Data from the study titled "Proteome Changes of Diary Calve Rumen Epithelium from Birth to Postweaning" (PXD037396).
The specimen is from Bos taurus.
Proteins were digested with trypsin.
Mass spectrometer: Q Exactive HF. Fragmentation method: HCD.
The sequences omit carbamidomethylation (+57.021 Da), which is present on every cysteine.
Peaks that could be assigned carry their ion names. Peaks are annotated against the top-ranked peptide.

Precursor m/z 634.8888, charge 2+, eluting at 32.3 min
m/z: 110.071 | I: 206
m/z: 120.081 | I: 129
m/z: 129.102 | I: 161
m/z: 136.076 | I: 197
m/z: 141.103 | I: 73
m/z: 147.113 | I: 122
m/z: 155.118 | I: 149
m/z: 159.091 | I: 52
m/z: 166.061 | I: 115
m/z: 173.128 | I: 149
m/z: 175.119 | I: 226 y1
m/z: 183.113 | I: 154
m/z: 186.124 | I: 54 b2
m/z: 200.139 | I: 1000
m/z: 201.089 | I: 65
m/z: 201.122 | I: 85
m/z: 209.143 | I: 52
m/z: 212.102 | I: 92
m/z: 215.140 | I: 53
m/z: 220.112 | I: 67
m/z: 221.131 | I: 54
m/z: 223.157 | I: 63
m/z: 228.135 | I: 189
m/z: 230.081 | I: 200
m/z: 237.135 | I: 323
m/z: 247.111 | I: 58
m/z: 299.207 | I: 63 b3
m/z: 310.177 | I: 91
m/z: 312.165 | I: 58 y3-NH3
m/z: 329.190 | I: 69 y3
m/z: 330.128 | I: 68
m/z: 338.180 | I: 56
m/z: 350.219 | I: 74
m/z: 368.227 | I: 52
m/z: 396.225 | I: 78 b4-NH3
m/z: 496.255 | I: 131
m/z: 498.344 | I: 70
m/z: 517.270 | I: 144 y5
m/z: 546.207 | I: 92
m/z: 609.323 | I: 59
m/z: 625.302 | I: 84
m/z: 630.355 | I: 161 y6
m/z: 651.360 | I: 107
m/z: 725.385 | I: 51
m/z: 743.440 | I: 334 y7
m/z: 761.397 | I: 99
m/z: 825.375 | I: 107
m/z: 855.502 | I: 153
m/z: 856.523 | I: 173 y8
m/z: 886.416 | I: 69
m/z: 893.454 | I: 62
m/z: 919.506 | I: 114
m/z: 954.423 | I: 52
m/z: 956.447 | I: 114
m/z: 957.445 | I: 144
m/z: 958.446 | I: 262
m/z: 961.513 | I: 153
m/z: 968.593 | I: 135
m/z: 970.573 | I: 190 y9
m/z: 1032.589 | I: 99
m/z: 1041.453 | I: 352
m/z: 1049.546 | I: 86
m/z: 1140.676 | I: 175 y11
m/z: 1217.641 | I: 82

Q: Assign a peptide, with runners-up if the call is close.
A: KGINILISTPGR
Chance of being right: 99%
Next best: none in contention

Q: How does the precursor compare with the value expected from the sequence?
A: The m/z calculates to 634.8879, so the error is +1.4 ppm.

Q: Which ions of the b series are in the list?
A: b2 and b3.